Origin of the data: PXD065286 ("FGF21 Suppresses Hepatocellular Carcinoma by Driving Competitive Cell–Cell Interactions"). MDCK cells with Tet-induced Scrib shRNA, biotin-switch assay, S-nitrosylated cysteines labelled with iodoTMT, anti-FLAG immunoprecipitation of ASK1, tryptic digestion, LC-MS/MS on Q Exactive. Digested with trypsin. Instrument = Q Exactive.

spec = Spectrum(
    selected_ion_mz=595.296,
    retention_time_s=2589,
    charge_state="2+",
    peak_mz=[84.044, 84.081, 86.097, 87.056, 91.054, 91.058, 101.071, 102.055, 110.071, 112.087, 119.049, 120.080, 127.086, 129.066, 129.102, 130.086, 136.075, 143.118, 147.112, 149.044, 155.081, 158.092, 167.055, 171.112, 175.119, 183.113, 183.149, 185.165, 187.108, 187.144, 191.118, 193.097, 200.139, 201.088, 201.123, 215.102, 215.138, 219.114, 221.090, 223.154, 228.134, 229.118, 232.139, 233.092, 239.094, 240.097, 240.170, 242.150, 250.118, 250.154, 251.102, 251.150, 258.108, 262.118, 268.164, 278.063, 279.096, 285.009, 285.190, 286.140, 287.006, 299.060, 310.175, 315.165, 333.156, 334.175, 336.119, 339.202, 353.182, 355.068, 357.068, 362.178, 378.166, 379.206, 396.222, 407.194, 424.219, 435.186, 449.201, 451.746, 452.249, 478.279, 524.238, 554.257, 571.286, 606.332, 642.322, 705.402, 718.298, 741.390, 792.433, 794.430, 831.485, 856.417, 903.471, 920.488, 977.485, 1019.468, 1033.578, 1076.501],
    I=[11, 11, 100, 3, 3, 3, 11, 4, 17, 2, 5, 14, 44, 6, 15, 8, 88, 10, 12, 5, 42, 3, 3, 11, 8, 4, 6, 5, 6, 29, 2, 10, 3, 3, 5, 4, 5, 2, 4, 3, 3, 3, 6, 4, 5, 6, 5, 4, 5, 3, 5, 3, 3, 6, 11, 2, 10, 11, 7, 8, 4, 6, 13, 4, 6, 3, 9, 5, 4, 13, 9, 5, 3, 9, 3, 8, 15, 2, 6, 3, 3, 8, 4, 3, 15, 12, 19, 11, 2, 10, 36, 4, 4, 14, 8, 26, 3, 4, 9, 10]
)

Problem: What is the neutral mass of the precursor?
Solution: The m/z less the proton mass (1.00728), all multiplied by 2, is 1188.577 Da.

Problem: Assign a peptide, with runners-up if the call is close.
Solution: LGYDVAFNYK, 99%

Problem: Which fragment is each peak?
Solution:
y1 +K: 147.112
y2 +Y: 310.175
y3 +N: 424.219
y4 +F: 571.286
y5 +A: 642.322
y6 +V: 741.390
y7 +D: 856.417
y9 +GY: 1076.501
b2 +LG: 171.112
b3 +Y: 334.175
b4 +D: 449.201
y1-H2O: 129.102
y1-NH3: 130.086
y3-NH3: 407.194
y4-NH3: 554.257
a2: 143.118
internal DVA: 286.140
internal AFN: 333.156
internal GYD: 336.119
internal YDV: 378.166
internal GYDV: 435.186
immonium K-NH3: 84.081
immonium L/I: 86.097
immonium N: 87.056
immonium F: 120.080
immonium Y: 136.075
Likely co-fragmented peptide: GPLQSVQVFGR, 2+, precursor 594.33. Ions: b2 155.081, y1 175.119, y2 232.139, b3 268.164, y3 379.206, b4 396.222, y4 478.279, y5 606.332, y6 705.402, y7 792.433, y8 920.488, y9 1033.578